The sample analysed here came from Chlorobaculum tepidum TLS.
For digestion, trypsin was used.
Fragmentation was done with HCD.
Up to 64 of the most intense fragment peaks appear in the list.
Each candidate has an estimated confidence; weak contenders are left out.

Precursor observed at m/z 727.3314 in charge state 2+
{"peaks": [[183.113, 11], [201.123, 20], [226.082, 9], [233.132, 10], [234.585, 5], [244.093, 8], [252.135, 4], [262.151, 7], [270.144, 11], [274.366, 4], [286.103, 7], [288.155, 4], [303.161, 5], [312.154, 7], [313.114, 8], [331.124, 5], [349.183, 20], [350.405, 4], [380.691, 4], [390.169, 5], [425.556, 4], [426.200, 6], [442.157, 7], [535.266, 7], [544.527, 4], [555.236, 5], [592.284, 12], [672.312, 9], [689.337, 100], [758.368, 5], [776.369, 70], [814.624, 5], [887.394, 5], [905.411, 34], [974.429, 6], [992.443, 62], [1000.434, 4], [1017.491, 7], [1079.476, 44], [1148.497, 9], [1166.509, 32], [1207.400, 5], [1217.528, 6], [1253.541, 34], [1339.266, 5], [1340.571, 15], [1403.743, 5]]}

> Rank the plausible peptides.
LSSSSSESPGWSSR
Certainty: confident
Runners-up: nothing close

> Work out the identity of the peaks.
262.151: y2
349.183: y3
535.266: y4
592.284: y5
689.337: y6
776.369: y7
905.411: y8
992.443: y9
1079.476: y10
1166.509: y11
1253.541: y12
1340.571: y13
201.123: b2
288.155: b3
672.312: y6-NH3
887.394: y8-H2O
974.429: y9-H2O
1148.497: y11-H2O
183.113: b2-H2O
270.144: b3-H2O

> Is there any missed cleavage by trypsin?
There are none.

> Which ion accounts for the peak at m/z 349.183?
The ion at m/z 349.183 is y3, corresponding to the last 3 residues (SSR), charge 1+.